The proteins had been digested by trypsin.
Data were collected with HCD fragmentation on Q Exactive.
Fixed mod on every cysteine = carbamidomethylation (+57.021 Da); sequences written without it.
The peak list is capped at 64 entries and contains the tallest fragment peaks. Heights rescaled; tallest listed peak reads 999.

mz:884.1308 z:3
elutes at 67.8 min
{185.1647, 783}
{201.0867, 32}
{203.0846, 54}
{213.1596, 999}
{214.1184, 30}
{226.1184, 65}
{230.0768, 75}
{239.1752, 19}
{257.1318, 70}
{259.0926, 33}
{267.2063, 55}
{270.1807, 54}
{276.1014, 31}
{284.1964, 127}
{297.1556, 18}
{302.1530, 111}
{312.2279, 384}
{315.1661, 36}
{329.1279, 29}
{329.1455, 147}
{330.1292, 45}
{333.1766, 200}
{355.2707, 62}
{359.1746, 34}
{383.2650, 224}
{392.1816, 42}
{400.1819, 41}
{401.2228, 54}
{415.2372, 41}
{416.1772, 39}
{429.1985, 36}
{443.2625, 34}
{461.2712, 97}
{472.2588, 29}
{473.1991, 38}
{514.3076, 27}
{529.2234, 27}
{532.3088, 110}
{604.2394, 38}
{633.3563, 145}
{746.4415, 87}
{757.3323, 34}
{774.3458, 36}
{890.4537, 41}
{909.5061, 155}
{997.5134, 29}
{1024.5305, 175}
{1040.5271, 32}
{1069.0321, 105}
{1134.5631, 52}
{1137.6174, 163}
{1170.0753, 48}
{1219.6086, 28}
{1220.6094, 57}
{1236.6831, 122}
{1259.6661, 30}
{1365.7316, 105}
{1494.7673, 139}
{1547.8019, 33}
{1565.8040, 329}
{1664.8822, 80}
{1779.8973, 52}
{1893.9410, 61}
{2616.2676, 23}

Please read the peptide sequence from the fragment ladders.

Precursor record: m/z 884.1308 | charge 3+ | neutral mass 2649.371 Da.

The y series is read from the C-terminus and starts from water plus a proton (19.018):
y(n) 333.1766: +314.1588 = possibly K + W
y(n) 461.2712: +128.0946 = K
y(n) 532.3088: +71.0376 = A
y(n) 633.3563: +101.0475 = T
y(n) 746.4415: +113.0852 = L/I
y(n) 909.5061: +163.0646 = Y
y(n) 1024.5305: +115.0244 = D
y(n) 1137.6174: +113.0869 = L/I
y(n) 1236.6831: +99.0657 = V
y(n) 1365.7316: +129.0485 = E
y(n) 1494.7673: +129.0357 = E
y(n) 1565.8040: +71.0367 = A
y(n) 1664.8822: +99.0782 = V
y(n) 1779.8973: +115.0151 = D
y(n) 1893.9410: +114.0437 = N
Between the last y ion and the whole peptide (MH+): 756.44 = a stretch that the mass alone does not identify

b fragments, read from the N-terminus, starting with one proton (1.007):
b2 213.1596: +212.1523 = possibly L/I + V
b3 312.2279: +99.0683 = V
b4 383.2650: +71.0371 = A
b5 514.3076: +131.0426 = M

Between the cleavages of b 514.3076 and y 1893.9410, by the precursor mass: 243.14 = possibly D + K, or R + S

These steps get as far as <gap 212.1523>VAM<gap 243.14>NDVAEEVLDYLTAK<gap 314.1588>, leaving the gaps open. L = Leu or Ile.

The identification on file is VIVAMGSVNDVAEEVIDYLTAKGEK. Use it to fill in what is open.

VI accounts for the 212.1523 gap (calc. 212.152).
GSV accounts for the 243.14 gap (calc. 243.122).
GEK accounts for the 314.1588 gap (calc. 314.159).
Whole peptide: calculated 2649.357 Da, measured 2649.371.

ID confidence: 99%
Assigned peaks:
a_2	185.1647
int. AE	201.0867
int. AM	203.0846
b_2	213.1596
int. VN	214.1184
int. ND	230.0768
int. EE	259.0926
int. MGS	276.1014
int. IVA	284.1964
int. VAM	302.1530
b_3	312.2279
y_3-H2O	315.1661
int. VND	329.1455
int. AEE	330.1292
y_3	333.1766
a_4	355.2707
int. VAMG	359.1746
b_4	383.2650
int. IDY	392.1816
int. NDVA	400.1819
int. IVAM	415.2372
int. SVND	416.1772
int. VAEE	429.1985
y_4-H2O	443.2625
y_4	461.2712
b_5	514.3076
y_5	532.3088
y_6	633.3563
y_7	746.4415
y_16++	890.4537
y_8	909.5061
y_9	1024.5305
y_19++	1040.5271
y_20++	1069.0321
y_21++	1134.5631
y_10	1137.6174
y_22++	1170.0753
y_23++	1219.6086
y_11	1236.6831
y_12	1365.7316
y_13	1494.7673
y_14-H2O	1547.8019
y_14	1565.8040
y_15	1664.8822
y_16	1779.8973
y_17	1893.9410